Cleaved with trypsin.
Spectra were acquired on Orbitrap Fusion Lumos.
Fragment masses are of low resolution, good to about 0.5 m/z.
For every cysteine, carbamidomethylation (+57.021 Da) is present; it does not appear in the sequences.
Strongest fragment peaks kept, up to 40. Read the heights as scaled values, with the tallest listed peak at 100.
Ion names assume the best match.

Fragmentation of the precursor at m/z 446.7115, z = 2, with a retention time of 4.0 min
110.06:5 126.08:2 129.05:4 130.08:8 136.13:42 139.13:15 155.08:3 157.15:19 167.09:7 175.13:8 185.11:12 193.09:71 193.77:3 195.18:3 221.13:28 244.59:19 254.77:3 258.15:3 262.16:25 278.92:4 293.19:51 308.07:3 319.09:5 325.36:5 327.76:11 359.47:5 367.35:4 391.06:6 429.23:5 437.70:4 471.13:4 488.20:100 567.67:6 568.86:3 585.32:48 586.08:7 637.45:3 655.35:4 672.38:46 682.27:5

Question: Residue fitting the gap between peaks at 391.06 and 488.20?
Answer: A residue mass of 97.05, that of proline (P), matches the observed gap of 97.14.

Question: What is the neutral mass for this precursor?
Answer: 891.408 Da, i.e. (m/z − 1.00728) × 2.

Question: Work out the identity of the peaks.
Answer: 175.13 y1 | 262.16 y2 | 391.06 y3 | 488.20 y4 | 244.59 y4²⁺ | 585.32 y5 | 293.19 y5²⁺ | 672.38 y6 | 221.13 b2 | 308.07 b3 | 157.15 y1-H2O | 471.13 y4-NH3 | 655.35 y6-NH3 | 327.76 y6-H2O²⁺ | 193.09 a2 | 437.70 parent-H2O²⁺ | 136.13 imm. Y

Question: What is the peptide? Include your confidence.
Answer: GYSPPESR
ID confidence: very high, 99%

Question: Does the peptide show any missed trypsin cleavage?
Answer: No site was missed.

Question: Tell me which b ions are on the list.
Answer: b2 and b3.

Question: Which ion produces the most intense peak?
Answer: m/z 488.20 corresponds to y4, i.e. the last 4 residues (PESR), charge 1+.

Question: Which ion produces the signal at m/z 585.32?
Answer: m/z 585.32 represents y5, namely the last 5 residues (PPESR), charge 1+.